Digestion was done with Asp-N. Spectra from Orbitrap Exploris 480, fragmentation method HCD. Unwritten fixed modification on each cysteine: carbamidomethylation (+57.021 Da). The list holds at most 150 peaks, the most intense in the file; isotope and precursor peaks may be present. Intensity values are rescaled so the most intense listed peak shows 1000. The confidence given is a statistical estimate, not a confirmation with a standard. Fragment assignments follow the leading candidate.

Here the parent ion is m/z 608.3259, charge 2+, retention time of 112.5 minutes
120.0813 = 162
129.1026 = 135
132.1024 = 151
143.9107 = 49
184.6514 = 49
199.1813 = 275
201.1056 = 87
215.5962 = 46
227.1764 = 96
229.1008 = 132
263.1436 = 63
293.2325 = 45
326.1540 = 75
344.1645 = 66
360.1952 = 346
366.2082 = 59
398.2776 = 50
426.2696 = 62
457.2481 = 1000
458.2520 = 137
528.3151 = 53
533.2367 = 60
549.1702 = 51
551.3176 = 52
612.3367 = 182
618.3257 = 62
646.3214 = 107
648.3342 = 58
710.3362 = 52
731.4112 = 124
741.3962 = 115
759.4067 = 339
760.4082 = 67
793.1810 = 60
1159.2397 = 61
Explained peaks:
120.0813: F immonium
132.1024: y1
199.1813: a2
201.1056: int PM-CO
227.1764: b2
229.1008: int PM
263.1436: y2
326.1540: int PPM
360.1952: y3
398.2776: a5
426.2696: b5
457.2481: y4
458.2520: y4 13C
612.3367: b7
731.4112: a8
741.3962: b8-H2O
759.4067: b8
760.4082: b8 13C
Possible peptides:
  LLAGAEGFPPML, very high, 99%
Chemical formula: C57H90N12O15S
Theoretical neutral mass: 1214.6369 Da
Mass error: +0.3 ppm
Bond coverage: 7 of 11
Precursor neutral mass: 1214.637 Da
Specificity: one end was not made by the enzyme
Residues the ladder does not order: A3-A5, E6-G7